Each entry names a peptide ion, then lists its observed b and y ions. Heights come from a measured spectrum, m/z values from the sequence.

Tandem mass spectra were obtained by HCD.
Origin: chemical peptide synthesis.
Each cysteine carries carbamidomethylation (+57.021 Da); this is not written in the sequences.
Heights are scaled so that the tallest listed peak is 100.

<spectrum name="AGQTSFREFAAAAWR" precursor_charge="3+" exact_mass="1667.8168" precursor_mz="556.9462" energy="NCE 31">
<mz>129.066 175.119 252.140 257.124 287.658 358.172 361.198 432.235 439.212 503.272 512.746 539.283 574.310 612.817 645.347 656.333 706.857 770.886 792.415 799.397 877.416 921.458 1024.485 1095.522</mz>
<relInt>14.0 7.0 2.0 9.0 2.0 4.0 6.0 15.0 1.0 24.0 2.0 9.0 30.0 18.0 17.0 51.0 100.0 13.0 3.0 23.0 3.0 2.0 2.0 2.0</relInt>
<label>"b2" "y1" "y4^2" "b3" "y5^2" "b4" "y2" "y3" "b8^2" "y4" "b9^2" "y9^2" "y5" "y10^2" "y6" "y11^2" "y12^2" "y13^2" "y7" "y14^2" "b8" "y8" "b9" "b10"</label>
</spectrum>

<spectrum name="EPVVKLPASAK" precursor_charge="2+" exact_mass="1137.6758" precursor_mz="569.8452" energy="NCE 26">
<mz>147.113 218.150 227.103 305.182 326.171 357.729 376.219 425.239 456.797 473.272 505.324 553.334 586.356 666.419 714.451 813.519 912.588 921.540 992.578</mz>
<relInt>27.0 14.0 7.0 13.0 9.0 7.0 1.0 11.0 28.0 75.0 100.0 4.0 73.0 8.0 97.0 50.0 21.0 1.0 6.0</relInt>
<label>"y1" "y2" "b2" "y3" "b3" "y7^2" "y4" "b4" "y9^2" "y5" "y10^2" "b5" "y6" "b6" "y7" "y8" "y9" "b9" "b10"</label>
</spectrum>

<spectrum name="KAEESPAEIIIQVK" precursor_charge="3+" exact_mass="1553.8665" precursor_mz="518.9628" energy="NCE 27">
<mz>147.113 200.139 244.166 246.181 300.708 321.658 329.182 357.177 357.250 374.240 421.698 458.225 478.240 487.324 505.816 534.782 545.257 600.408 642.309 713.346 713.492 842.389 842.535 913.572 955.473 1068.557</mz>
<relInt>6.0 2.0 1.0 11.0 12.0 17.0 2.0 6.0 8.0 18.0 14.0 4.0 6.0 87.0 7.0 3.0 41.0 98.0 4.0 52.0 45.0 100.0 19.0 5.0 39.0 4.0</relInt>
<label>"y1" "b2" "y4^2" "y2" "y5^2" "b6^2" "b3" "b7^2" "y6^2" "y3" "b8^2" "b4" "b9^2" "y4" "y9^2" "b10^2" "b5" "y5" "b6" "b7" "y6" "b8" "y7" "y8" "b9" "b10"</label>
</spectrum>